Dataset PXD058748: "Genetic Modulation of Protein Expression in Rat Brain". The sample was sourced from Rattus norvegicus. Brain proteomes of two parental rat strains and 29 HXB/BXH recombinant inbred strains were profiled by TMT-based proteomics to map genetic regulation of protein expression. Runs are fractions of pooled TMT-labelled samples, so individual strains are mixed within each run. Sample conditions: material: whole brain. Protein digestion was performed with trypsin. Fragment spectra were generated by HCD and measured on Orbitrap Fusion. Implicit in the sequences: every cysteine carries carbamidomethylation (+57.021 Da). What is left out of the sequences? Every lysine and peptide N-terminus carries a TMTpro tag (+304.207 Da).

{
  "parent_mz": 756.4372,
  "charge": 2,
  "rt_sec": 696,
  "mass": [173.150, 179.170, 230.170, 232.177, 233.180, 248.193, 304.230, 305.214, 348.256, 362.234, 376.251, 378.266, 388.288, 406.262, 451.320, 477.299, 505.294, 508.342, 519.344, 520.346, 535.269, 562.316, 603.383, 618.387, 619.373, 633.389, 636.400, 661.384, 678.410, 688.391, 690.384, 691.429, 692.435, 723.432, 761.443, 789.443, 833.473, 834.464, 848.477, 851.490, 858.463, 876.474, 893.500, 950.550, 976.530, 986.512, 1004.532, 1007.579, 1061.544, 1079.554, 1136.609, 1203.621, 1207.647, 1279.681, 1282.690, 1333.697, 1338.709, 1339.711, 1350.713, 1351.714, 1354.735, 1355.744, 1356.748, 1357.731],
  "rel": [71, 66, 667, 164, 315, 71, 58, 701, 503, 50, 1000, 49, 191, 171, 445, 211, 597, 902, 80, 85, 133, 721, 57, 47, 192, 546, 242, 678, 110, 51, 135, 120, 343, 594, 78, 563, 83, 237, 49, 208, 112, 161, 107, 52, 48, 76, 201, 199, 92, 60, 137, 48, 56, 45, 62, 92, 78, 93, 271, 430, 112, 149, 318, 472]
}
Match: AEGVQSQGK
Conf.: firm, 99%
Could also be: -
PTMs: only the fixed ones; Theoretical neutral mass: 1510.8601 Da; Precursor mass error: -0.1 ppm; Intensity explained: 62%; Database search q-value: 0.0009; Source protein: Ribosome-binding protein 1 (Rrbp1, F1M853); Residues whose order the peaks leave open: none
Interpreted peaks: 305.214 (cleaved tag); 348.256 (a1); 376.251 (b1); 451.320 (y1); 477.299 (a2); 505.294 (b2); 508.342 (y2); 562.316 (b3); 618.387 (y3-H2O); 619.373 (y3-NH3); 633.389 (a4); 636.400 (y3); 661.384 (b4); 723.432 (y4); 761.443 (a5); 789.443 (b5); 833.473 (y5-H2O); 834.464 (y5-NH3); 848.477 (a6); 851.490 (y5); 858.463 (b6-H2O); 876.474 (b6); 950.550 (y6); 1004.532 (b7); 1007.579 (y7)